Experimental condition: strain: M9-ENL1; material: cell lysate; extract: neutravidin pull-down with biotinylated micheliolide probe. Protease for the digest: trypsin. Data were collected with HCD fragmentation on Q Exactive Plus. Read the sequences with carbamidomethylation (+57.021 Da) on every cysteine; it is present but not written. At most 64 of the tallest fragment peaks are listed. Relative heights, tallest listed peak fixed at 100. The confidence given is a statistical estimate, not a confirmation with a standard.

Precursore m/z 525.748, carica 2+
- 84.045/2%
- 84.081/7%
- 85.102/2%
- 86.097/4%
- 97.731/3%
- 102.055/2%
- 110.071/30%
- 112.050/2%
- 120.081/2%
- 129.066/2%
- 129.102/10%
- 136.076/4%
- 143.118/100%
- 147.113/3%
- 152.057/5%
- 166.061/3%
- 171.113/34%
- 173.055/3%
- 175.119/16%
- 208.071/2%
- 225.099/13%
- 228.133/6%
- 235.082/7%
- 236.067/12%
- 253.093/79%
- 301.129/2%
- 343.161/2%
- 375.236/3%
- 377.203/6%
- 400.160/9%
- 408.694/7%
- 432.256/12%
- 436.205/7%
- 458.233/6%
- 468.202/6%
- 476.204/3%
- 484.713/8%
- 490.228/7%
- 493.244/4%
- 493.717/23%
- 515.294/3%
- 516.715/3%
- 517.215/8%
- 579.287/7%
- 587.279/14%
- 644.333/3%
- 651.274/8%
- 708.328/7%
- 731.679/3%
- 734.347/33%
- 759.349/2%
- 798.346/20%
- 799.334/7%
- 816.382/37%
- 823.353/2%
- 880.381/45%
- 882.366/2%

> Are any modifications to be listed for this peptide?
Yep: oxidation on M6.

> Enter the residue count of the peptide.
10 residues.

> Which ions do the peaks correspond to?
- 175.119: y1
- 375.236: y3
- 432.256: y4
- 579.287: y5
- 708.328: y6
- 823.353: y7
- 880.381: y8
- 490.228: y9++
- 171.113: b2
- 228.133: b3
- 343.161: b4
- 515.294: y5-CH4SO
- 644.333: y6-CH4SO
- 816.382: y8-CH4SO
- 458.233: y9-CH4SO++
- 143.118: a2
- 84.045: E-H2O immonium
- 102.055: E immonium

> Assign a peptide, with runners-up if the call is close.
{"AVGDEM[Oxidation]GTVR": "99%"}

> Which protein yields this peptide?
Serine/threonine-protein kinase 4 (STK4, Q13043), residues 333 to 342.

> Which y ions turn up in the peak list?
y1, y3, y4, y5, y6, y7, y8 and y9.

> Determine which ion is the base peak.
You are looking at a2 at m/z 143.118, which corresponds to the first 2 residues (AV), charge 1+, minus CO.

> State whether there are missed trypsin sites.
Missed sites: 0.